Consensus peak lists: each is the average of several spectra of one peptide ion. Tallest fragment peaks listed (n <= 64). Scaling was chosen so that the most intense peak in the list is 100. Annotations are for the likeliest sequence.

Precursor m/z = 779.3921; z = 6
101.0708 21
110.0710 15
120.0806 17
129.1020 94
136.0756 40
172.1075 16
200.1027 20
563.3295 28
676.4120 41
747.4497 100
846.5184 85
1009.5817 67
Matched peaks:
a1 101.0708
Imm-H 110.0710
Imm-F 120.0806
Imm-Y 136.0756
a2 172.1075
b2 200.1027
y4 563.3295
y5 676.4120
y6 747.4497
y7 846.5184
y8 1009.5817
Rank 1: QAFHDASFM(+15.99)LRPAHQQQVADILRDPEASENDKYVALQFLR
Posterior probability: 60%
Runners-up: something else 40%

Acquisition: In terms of species, the sample is from Escherichia coli. Fragmentation used: HCD.